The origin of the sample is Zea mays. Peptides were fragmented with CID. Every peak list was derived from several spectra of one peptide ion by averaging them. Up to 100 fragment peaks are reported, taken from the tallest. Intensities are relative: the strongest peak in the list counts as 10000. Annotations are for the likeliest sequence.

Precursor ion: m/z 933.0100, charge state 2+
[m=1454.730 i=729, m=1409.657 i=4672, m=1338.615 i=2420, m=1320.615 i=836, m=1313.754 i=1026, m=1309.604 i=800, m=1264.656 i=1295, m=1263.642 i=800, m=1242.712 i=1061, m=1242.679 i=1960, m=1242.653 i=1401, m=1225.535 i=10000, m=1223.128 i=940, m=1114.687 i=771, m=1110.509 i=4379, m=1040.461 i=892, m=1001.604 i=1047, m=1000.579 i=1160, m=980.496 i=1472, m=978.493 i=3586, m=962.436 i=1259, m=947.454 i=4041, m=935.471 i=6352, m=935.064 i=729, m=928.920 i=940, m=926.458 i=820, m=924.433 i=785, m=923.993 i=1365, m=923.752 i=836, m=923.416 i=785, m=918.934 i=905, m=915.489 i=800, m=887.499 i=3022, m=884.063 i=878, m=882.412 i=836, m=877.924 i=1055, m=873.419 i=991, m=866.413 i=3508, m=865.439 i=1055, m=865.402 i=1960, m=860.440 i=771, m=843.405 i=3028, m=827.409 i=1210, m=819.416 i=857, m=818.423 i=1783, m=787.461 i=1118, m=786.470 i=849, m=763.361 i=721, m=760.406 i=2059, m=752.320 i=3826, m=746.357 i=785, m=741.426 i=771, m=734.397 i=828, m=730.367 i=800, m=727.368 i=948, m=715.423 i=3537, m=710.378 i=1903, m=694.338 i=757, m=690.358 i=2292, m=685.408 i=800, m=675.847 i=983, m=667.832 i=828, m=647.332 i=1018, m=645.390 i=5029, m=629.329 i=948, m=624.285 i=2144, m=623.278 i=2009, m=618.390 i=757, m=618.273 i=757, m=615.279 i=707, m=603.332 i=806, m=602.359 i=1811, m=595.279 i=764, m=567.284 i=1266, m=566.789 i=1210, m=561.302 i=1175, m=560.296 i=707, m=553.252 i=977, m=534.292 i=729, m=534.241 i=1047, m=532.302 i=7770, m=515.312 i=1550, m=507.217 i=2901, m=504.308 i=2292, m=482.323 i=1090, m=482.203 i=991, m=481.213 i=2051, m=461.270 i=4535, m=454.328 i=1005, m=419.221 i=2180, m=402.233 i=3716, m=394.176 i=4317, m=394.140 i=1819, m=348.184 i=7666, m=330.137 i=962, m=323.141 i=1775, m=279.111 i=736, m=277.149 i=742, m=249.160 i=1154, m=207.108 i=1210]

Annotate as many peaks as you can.
- y4, 402.233
- y5, 515.312
- y6, 602.359
- y7, 715.423
- y8, 786.470
- y9, 887.499
- y10, 1000.579
- y12, 1242.712
- y13, 1313.754
- b4, 323.141
- b5, 394.176
- b6, 481.213
- b8, 623.278
- b9, 752.320
- b10, 865.402
- b11, 978.493
- b14, 1263.642
- b15^2, 675.847
- b7-H2O, 534.241
- b13-H2O^2, 566.789
- a8, 595.279
- precursor-H2O^2, 923.993
- b13-H2O^2 isotope, 567.284

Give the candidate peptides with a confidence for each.
  HGGAASAAELITALSLPSAK - 99%

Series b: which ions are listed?
b4, b5, b6, b8, b9, b10, b11, b14 and b15.

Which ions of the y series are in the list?
y4, y5, y6, y7, y8, y9, y10, y12 and y13.

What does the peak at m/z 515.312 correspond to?
m/z 515.312, ion y5, the last 5 residues (LPSAK), charge 1+.